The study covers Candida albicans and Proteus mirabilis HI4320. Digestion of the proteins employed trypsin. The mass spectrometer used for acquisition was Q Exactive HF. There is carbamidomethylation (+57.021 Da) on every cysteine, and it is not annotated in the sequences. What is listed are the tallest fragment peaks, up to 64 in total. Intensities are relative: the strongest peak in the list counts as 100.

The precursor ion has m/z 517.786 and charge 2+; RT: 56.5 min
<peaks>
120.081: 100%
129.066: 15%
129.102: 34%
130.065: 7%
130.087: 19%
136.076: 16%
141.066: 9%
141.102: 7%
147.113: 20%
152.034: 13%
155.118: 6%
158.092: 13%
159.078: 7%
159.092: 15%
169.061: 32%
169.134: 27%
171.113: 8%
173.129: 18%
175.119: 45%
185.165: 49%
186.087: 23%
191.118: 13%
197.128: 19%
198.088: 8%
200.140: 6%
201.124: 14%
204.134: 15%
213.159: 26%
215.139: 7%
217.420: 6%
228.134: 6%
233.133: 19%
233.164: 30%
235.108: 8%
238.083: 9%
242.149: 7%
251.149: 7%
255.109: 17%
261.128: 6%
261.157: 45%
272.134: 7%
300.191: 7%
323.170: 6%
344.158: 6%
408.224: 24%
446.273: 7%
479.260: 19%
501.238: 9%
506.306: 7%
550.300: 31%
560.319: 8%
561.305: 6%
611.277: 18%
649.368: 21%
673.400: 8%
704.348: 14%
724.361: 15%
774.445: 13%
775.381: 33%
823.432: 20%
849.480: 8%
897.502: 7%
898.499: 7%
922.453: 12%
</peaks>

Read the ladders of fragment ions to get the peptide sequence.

The uncharged mass of the precursor at m/z 517.786 (2+) is 1033.557 Da.

Beginning at water plus a proton (19.018), read the y ions from the C-terminus:
y1 147.113: +128.095 = K
y2 204.134: +57.021 = G
y3 261.157: +57.023 = G
y4 408.224: +147.067 = F
y5 479.260: +71.036 = A
y6 550.300: +71.040 = A
y7 649.368: +99.068 = V
y9 849.480: +200.112 = possibly L/I + S, or T + V
Spacing between the final y ion and MH+: 185.08 = possibly A + N, or G + Q

Putting the steps together: (185.08 Da)(200.112 Da)VAAFGGK. This is not a full sequence.

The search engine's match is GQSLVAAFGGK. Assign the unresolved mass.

GQ accounts for the 185.08 gap (calc. 185.080).
SL accounts for the 200.112 gap (calc. 200.116).
Peptide mass: 1033.556 Da (calculated).

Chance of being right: 0.99
Matched peaks: 120.08 [Imm-F], 129.10 [y1-H2O], 130.09 [y1-NH3], 147.11 [y1], 158.09 [a2], 169.06 [b2-NH3], 186.09 [b2], 204.13 [y2], 242.15 [int. VAA], 255.11 [b3-H2O], 261.16 [y3], 300.19 [int. SLV], 408.22 [y4], 479.26 [y5], 550.30 [y6], 649.37 [y7], 849.48 [y9]